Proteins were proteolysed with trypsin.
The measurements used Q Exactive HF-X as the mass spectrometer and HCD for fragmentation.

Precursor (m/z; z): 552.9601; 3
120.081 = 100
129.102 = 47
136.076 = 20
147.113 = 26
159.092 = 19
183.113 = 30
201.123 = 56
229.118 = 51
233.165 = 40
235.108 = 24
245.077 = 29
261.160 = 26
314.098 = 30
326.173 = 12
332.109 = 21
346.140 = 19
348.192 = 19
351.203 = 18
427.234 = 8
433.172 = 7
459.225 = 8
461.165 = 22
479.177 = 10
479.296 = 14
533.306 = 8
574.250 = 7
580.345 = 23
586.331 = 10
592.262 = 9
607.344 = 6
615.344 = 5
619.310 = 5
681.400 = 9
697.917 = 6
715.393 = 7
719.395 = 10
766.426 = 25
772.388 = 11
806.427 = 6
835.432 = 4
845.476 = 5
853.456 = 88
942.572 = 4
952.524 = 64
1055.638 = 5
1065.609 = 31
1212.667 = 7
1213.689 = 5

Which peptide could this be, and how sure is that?
LDESFLVSWTKGFK, probability 0.99

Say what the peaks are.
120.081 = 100 imm F
129.102 = 47 y1-H2O
136.076 = 20 none
147.113 = 26 y1
159.092 = 19 imm W
183.113 = 30 none
201.123 = 56 a2
229.118 = 51 b2
233.165 = 40 int(FL-CO)
235.108 = 24 int(SF)
245.077 = 29 int(DE)
261.160 = 26 int(FL)
314.098 = 30 int(DES-H2O)
326.173 = 12 none
332.109 = 21 int(DES)
346.140 = 19 none
348.192 = 19 int(SFL)
351.203 = 18 y3
427.234 = 8 y7++
433.172 = 7 none
459.225 = 8 none
461.165 = 22 none
479.177 = 10 int(DESF)
479.296 = 14 y4
533.306 = 8 y9++
574.250 = 7 b5-H2O
580.345 = 23 y5
586.331 = 10 none
592.262 = 9 b5
607.344 = 6 none
615.344 = 5 none
619.310 = 5 none
681.400 = 9 none
697.917 = 6 none
715.393 = 7 none
719.395 = 10 none
766.426 = 25 y6
772.388 = 11 y13++
806.427 = 6 none
835.432 = 4 none
845.476 = 5 none
853.456 = 88 y7
942.572 = 4 none
952.524 = 64 y8
1055.638 = 5 none
1065.609 = 31 y9
1212.667 = 7 y10
1213.689 = 5 none

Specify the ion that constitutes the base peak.
For m/z 120.081, the assignment is imm F: the immonium ion of phenylalanine.